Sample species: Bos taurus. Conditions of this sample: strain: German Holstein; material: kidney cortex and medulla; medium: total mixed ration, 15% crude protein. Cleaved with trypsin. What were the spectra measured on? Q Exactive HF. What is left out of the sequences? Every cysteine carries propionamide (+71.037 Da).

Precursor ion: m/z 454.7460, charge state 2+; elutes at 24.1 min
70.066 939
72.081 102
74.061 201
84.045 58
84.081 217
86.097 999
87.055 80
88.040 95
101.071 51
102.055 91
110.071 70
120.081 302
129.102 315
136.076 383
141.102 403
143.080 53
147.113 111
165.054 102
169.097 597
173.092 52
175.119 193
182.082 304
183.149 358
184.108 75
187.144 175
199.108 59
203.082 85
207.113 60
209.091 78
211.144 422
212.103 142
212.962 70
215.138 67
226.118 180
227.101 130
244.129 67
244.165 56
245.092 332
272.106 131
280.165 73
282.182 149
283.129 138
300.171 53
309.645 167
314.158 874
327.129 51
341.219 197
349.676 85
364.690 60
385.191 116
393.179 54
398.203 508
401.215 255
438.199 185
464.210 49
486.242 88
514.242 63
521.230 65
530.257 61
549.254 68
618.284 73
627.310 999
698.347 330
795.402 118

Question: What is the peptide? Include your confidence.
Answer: LPAPEPER - 99%

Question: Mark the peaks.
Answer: imm(L/I) 86.097; y5 627.310; imm(P) 70.066; y5^2+ 314.158; internal-PA 169.097; y7^2+ 398.203; b2 211.144; internal-PA-CO 141.102; a2 183.149; y6 698.347; y3 401.215; y1 175.119; b3 282.182; internal-PE 227.101; y7 795.402; imm(E) 102.055; y6^2+ 349.676; internal-PE-H2O 209.091; y4 530.257; internal-PE-CO 199.108; imm(E-H2O) 84.045

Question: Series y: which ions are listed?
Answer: y1, y3, y4, y5, y6 and y7.